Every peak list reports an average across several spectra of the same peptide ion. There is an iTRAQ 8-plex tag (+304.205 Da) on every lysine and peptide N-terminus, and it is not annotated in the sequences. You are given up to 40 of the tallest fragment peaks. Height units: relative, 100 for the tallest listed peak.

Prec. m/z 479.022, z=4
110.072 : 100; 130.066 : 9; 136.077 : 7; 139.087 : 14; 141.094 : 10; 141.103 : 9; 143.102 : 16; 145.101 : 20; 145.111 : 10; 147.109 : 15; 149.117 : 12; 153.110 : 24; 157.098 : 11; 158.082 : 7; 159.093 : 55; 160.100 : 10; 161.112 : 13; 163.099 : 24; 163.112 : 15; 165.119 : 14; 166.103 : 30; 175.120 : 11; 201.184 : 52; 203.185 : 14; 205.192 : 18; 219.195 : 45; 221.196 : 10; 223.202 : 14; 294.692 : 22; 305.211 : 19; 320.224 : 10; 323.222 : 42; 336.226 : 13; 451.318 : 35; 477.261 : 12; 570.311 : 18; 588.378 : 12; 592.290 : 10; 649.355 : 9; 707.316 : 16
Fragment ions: y1 451.318 | y2 588.378 | y2^2+ 294.692 | b2 477.261 | b3 592.290 | b4 707.316 | b5^2+ 570.311 | H immonium 110.072 | W immonium 159.093 | intact tag 305.211
Leading candidate: GDDDKWHK, confident
Modifications: only the fixed ones; Chemical formula: C64[13C]21H133N22[15N]3O24; Theoretical neutral mass: 1912.0571 Da; Cleavages seen: 6 of 7; Protein's organism: Escherichia coli; Residues the ladder does not order: G1-D2

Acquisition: The sample under study is from Escherichia coli. Fragmentation method: HCD.